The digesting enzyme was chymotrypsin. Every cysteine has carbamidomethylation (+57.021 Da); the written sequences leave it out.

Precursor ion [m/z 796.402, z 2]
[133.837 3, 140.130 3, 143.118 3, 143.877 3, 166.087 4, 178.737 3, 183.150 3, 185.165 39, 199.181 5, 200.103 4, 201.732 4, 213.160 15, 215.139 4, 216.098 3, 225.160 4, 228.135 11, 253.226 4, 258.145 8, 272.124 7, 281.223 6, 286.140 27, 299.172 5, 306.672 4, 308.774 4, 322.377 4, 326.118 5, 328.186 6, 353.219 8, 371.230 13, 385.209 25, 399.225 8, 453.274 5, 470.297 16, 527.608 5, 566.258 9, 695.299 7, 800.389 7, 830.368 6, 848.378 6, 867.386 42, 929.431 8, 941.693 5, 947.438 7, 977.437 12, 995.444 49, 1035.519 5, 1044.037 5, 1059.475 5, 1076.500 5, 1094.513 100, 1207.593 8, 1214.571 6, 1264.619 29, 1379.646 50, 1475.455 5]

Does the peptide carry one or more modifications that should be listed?
Nope.

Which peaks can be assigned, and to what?
- y1, 166.09
- y4, 566.26
- y5, 695.30
- y7, 867.39
- y8, 995.44
- y9, 1094.51
- y10, 1207.59
- y11, 1264.62
- y12, 1379.65
- b2, 213.16
- b3, 328.19
- b4, 385.21
- y8-H2O, 977.44
- y9-H2O, 1076.50
- a2, 185.17
- int(QA), 200.10
- int(VQ), 228.14
- int(LDG), 286.14
- int(VQA), 299.17
- int(LDGI), 399.23

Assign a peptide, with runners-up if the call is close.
{"VLDGIVQATERDEF": 0.99}

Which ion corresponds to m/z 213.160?
At m/z 213.160: b2, corresponding to the first 2 residues (VL), charge 1+.

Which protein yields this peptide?
PABS domain-containing protein (spds-1, B4E3X6), residues 79 to 92.